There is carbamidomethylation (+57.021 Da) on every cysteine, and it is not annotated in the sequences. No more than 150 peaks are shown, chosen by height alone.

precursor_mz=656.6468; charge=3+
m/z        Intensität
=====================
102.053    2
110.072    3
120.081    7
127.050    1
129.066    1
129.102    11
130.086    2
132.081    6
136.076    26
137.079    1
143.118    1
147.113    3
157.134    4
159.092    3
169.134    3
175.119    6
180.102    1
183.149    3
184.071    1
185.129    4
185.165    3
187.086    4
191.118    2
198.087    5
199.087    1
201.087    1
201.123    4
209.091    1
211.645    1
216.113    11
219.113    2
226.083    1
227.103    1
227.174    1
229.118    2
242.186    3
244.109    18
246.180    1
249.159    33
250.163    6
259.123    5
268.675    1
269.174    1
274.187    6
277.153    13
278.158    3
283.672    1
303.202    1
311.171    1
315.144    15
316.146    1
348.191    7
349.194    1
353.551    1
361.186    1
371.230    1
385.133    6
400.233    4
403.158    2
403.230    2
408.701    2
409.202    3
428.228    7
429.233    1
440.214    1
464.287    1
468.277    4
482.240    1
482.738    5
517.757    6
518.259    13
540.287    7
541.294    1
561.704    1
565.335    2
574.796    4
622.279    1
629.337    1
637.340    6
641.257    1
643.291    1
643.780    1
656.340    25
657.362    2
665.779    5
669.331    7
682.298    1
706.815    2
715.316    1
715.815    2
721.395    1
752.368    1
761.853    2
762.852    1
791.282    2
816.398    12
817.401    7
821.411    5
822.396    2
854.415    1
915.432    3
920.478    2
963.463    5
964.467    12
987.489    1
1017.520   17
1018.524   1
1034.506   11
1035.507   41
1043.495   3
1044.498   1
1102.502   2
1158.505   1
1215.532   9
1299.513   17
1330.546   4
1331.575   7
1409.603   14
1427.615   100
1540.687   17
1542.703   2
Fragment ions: 147.11 (y1 +K), 637.34 (y5), 752.37 (y6 +D), 915.43 (y7 +Y), 1043.50 (y8 +Q), 1158.51 (y9 +D), 1215.53 (y10 +G), 1330.55 (y11 +N[+0.9840]), 665.78 (y11++), 1427.62 (y12 +P), 1540.69 (y13 +L), 244.11 (b2 +GW), 315.14 (b3 +A), 428.23 (b4 +I), 1331.58 (b12), 129.10 (y1-H2O), 130.09 (y1-NH3), 1409.60 (y12-H2O), 761.85 (y13-H2O++), 854.42 (y15-NH3++), 1035.51 (b10-H2O), 216.11 (a2), 400.23 (a4), 157.13 (AI-CO internal), 185.13 (AI internal), 227.17 (IL internal), 385.13 (PN[+0.9840]GD internal), 136.08 (immonium Y), 159.09 (immonium W), 137.08 (immonium Y isotope), 316.15 (b3 isotope), 429.23 (b4 isotope), 1044.50 (y8 isotope)
ID: GWAILPN[+0.9840]GDQYDGNYRK
Confidence: 99%
Chemical formula: C88H126N24O28
Error: +0.6 ppm
Intensity explained: 49%
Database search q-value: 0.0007
Protein match: AT19426p (Rsph1, Q9VK29)
Measured neutral mass: 1966.919 Da

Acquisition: The sample was obtained from Drosophila melanogaster. The peptides come from proteins digested with trypsin. Instrument: Q Exactive.